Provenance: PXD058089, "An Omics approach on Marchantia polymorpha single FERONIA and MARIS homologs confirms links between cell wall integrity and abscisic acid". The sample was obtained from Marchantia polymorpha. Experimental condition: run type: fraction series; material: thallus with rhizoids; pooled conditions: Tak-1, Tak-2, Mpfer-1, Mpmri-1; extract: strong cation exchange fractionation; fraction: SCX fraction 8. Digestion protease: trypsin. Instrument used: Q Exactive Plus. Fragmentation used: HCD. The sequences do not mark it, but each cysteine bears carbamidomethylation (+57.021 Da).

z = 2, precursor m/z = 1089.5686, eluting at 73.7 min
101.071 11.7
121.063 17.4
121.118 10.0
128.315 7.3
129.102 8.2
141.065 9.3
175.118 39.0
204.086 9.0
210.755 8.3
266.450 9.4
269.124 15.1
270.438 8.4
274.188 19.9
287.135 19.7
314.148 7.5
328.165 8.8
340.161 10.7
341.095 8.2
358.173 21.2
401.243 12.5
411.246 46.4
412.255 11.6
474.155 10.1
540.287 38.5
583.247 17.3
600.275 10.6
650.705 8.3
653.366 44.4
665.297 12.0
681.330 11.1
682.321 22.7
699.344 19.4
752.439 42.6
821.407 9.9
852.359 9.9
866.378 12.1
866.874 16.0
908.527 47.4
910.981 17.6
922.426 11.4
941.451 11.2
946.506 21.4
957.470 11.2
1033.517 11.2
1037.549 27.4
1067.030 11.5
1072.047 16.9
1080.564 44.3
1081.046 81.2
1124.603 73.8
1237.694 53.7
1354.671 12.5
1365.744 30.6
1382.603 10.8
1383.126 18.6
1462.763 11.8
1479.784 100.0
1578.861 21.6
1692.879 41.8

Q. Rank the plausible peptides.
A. GTQAQNVNQLSEGVVLEHVR [99%]

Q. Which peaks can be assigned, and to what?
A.
| m/z | ion |
|---|---|
| 1479.784 | y_13 |
| 1081.046 | precursor-NH3²⁺ |
| 1124.603 | y_10 |
| 1237.694 | y_11 |
| 908.527 | y_8 |
| 411.246 | y_3 |
| 653.366 | y_5 |
| 1080.564 | precursor-H2O²⁺ |
| 752.439 | y_6 |
| 1692.879 | y_15 |
| 175.118 | y_1 |
| 540.287 | y_4 |
| 1365.744 | y_12 |
| 682.321 | b_7-NH3 |
| 1578.861 | y_14 |
| 946.506 | y_17²⁺ |
| 358.173 | b_4 |
| 274.188 | y_2 |
| 287.135 | b_3 |
| 699.344 | b_7 |
| 910.981 | y_16²⁺ |
| 583.247 | b_6-NH3 |
| 269.124 | b_3-H2O |
| 1462.763 | y_13-NH3 |
| 101.071 | Imm-Q |
| 941.451 | b_9 |
| 681.330 | b_7-H2O |
| 340.161 | b_4-H2O |
| 600.275 | b_6 |
| 141.065 | b_2-H2O |

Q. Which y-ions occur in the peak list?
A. y1, y2, y3, y4, y5, y6, y8, y10, y11, y12, y13, y14, y15, y16 and y17.

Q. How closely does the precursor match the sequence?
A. theoretical_mz=1089.5667; error=+1.7 ppm.

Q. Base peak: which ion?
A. For m/z 1479.784, the assignment is y_13: the last 13 residues (NQLSEGVVLEHVR), charge 1+.

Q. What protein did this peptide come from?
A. Tyrosinase copper-binding domain-containing protein (AXG93_4027s1110, A0A176W5U5), residues 777 to 796 (not unique: other genes encoding it, 4).